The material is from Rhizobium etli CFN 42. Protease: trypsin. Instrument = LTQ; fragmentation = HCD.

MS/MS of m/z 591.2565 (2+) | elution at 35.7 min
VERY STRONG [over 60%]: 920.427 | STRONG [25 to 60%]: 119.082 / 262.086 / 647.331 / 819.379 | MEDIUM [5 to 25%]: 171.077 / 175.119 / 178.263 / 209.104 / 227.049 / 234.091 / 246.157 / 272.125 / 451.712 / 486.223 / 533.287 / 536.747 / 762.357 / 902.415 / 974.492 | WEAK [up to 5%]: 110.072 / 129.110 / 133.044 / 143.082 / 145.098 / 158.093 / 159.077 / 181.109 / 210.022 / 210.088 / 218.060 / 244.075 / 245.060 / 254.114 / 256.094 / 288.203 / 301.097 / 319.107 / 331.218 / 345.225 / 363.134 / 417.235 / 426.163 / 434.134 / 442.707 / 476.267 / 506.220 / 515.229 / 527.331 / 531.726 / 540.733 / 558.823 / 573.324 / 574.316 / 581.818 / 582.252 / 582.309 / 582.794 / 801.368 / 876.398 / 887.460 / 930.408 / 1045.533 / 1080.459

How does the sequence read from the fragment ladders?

The precursor ion at m/z 591.2565 carries charge 2+, so its neutral mass is 1180.498 Da.

Here is the y series, read from the C-terminus and starting from water plus a proton (19.018):
y1 175.119: +156.101 = R
y2 246.157: +71.038 = A
y3 345.225: +99.068 = V
y4 476.267: +131.042 = M
y5 533.287: +57.020 = G
y? 647.331: +114.044 = maybe N, or G + G
y? 762.357: +115.026 = D
y? 819.379: +57.022 = G
y? 920.427: +101.048 = T
y? 1080.459: +160.032 = C(+57.02)
Taking the last y ion from MH+ leaves 101.05 = T

b series, read from the N-terminus, starting from a proton (1.007):
b2 262.086: +261.079 = a gap, perhaps C(+57.02) + T, or M(+15.99) + N
b3 363.134: +101.048 = T

What the steps support is TC(+57.02)TGD[gap 114.044]GMVAR; they leave the rest open.

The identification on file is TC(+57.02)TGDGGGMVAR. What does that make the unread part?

Gap 114.044 -> GG (114.043)
The whole peptide comes to 1180.496 Da, against 1180.498 measured.

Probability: 0.99
Labelled peaks:
- imm. C(cam), 133.044
- y1-NH3+, 158.093
- internal-TG, 159.077
- y1+, 175.119
- a2+, 234.091
- b2-H2O+, 244.075
- y2+, 246.157
- b2+, 262.086
- internal-C(+57.02)TG-H2O, 301.097
- internal-C(+57.02)TG, 319.107
- y3+, 345.225
- b3+, 363.134
- internal-C(+57.02)TGD, 434.134
- y10-H2O++, 451.712
- y4+, 476.267
- y11-H2O++, 531.726
- y5+, 533.287
- y11++, 540.733
- precursor-H2O++, 582.252
- y7+, 647.331
- y8+, 762.357
- y9-H2O+, 801.368
- y9+, 819.379
- y10-H2O+, 902.415
- y10+, 920.427
- y11+, 1080.459